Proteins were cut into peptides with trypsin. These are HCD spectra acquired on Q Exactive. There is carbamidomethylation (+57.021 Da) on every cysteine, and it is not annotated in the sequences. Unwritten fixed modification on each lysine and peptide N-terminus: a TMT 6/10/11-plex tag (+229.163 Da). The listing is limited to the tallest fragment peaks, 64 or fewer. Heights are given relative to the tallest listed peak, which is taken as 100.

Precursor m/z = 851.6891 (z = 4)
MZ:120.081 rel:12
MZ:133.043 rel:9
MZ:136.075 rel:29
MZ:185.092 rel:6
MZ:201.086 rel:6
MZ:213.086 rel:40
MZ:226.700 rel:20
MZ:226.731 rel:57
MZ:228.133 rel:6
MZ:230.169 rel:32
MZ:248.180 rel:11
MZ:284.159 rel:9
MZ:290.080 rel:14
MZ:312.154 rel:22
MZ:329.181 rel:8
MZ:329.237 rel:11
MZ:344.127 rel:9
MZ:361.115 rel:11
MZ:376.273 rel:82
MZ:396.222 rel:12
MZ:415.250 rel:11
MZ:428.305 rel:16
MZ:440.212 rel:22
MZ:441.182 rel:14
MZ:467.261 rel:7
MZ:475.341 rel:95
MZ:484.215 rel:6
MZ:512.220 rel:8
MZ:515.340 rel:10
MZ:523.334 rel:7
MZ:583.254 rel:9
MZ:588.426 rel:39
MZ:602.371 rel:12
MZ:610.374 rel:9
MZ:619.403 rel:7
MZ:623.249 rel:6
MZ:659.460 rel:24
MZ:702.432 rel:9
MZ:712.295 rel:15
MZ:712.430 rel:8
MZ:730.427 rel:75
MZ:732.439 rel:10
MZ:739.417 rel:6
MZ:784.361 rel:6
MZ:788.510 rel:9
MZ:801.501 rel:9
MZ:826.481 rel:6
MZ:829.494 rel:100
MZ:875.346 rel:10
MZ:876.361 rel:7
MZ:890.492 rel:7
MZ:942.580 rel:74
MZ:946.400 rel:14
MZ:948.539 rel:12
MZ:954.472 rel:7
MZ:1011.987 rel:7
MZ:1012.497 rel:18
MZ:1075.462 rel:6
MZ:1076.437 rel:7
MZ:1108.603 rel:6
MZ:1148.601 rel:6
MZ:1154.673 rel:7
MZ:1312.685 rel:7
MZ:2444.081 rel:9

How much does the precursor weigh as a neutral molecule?
The m/z less the proton mass (1.00728), all multiplied by 4, is 3402.727 Da.

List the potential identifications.
VVSSQVIPDVQPPMDAAEYAECEAIVK (confident)

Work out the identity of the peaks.
133.043 immonium C(cam), 136.075 immonium Y, 185.092 internal PD-CO, 201.086 internal AE, 213.086 internal PD, 228.133 internal QV, 230.169 intact tag, 290.080 internal EC, 312.154 internal PDV, 329.237 b1+, 344.127 internal PMD, 361.115 internal AEC, 376.273 y1+, 428.305 b2+, 440.212 internal PDVQ, 441.182 internal PPMD, 475.341 y2+, 512.220 internal PPMDA, 515.340 b3+, 583.254 internal PPMDAA, 588.426 y3+, 602.371 b4+, 659.460 y4+, 702.432 a5+, 730.427 b5+, 788.510 y5+, 801.501 a6+, 829.494 b6+, 942.580 b7+, 948.539 y6+, 1011.987 y16++, 1148.601 y8+, 1154.673 b9+

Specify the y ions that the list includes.
y1, y2, y3, y4, y5, y6, y8 and y16.

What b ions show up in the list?
b1, b2, b3, b4, b5, b6, b7 and b9.

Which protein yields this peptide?
Amine oxidase [copper-containing] zeta, peroxisomal (CuAOzeta, Q8L866), residues 194 to 220 (not unique: other genes encoding it, 1).

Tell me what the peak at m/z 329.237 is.
m/z 329.237 is b1+: the first residue (V), charge 1+.